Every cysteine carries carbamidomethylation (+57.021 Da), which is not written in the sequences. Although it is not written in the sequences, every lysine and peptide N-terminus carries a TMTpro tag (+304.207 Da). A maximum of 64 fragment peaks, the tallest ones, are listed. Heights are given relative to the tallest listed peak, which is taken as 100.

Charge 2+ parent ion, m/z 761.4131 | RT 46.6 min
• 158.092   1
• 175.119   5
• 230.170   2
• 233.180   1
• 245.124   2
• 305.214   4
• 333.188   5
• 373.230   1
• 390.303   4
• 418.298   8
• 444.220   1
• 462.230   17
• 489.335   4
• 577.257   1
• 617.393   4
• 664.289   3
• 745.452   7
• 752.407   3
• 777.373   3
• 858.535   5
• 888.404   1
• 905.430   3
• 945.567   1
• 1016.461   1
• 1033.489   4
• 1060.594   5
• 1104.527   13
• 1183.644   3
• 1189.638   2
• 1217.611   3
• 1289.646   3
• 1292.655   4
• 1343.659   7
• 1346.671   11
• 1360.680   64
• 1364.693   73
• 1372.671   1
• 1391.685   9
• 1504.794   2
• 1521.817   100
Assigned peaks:
  175.119 y1
  333.188 y3
  462.230 y4
  577.257 y5
  664.289 y6
  777.373 y7
  905.430 y8
  1033.489 y9
  1104.527 y10
  418.298 b1
  489.335 b2
  617.393 b3
  745.452 b4
  858.535 b5
  945.567 b6
  1060.594 b7
  1189.638 b8
  158.092 y1-NH3
  245.124 y2-NH3
  444.220 y4-H2O
  888.404 y8-NH3
  1016.461 y9-NH3
  390.303 a1
  752.407 prec-H2O++
  1521.817 prec
  305.214 tag ion
Proposed sequence: LAQQISDEASR
Estimated confidence: 0.99
PTMs: only the fixed ones
Elemental formula: C57[13C]7H109N17[15N]2O23
Share of listed intensity explained: 53%
Bonds covered: 9 of 10
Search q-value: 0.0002
Protein match: ubiquitinyl hydrolase 1 (Usp9x, A0A0G2K2C7)
Residues: 1226-1236
Protein's organism: Rattus norvegicus
Precursor neutral mass: 1520.812 Da

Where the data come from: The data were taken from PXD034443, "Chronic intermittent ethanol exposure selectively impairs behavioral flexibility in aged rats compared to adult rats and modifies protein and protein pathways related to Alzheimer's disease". Derived from Rattus norvegicus. The sample: material: hippocampus; time: aged (70 weeks old at start); tmt mix: ethanol gavage and water gavage rats; fraction: 20. The enzyme used for digestion was trypsin. The mass spectrometer used for acquisition was Q Exactive HF.